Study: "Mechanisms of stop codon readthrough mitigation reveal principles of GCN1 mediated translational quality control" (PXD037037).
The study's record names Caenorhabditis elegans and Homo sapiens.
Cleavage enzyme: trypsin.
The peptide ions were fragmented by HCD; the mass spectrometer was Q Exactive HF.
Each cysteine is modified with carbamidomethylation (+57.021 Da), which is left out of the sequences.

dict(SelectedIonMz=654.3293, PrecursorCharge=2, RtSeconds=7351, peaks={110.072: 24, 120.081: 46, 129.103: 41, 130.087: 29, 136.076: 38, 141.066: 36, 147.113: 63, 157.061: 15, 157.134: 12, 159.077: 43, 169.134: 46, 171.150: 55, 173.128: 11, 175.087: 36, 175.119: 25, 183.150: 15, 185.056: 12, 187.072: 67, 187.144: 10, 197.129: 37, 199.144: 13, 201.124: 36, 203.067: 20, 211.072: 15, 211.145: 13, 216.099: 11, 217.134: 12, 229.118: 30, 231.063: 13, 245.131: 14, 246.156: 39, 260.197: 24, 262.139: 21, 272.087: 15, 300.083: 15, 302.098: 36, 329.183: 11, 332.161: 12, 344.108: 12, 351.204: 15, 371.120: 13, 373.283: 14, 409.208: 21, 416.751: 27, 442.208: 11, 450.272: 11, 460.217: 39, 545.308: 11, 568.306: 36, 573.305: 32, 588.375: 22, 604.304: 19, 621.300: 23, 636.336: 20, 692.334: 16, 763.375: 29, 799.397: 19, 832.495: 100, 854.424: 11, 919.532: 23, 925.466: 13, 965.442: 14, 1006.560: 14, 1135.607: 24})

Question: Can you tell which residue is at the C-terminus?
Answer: Residue: lysine (K).

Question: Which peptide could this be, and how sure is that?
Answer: ADDSSPFSQILK (near certain, 99%)

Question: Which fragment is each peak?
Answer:
  120.081 Imm-F
  129.103 y1-H2O
  130.087 y1-NH3
  147.113 y1
  159.077 a2
  187.072 b2
  260.197 y2
  302.098 b3
  329.183 internal-SQI
  332.161 internal-SPF
  371.120 b4-H2O
  373.283 y3
  416.751 y7^2+
  460.217 internal-PFSQ
  573.305 internal-PFSQI
  588.375 y5
  832.495 y7
  919.532 y8
  1006.560 y9

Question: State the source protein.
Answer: Fatty-acid and retinol-binding protein 1 (far-3, Q19478, Caenorhabditis elegans), residues 23 to 34.

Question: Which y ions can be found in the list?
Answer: y1, y2, y3, y5, y7, y8 and y9.

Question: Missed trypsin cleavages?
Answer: There are none.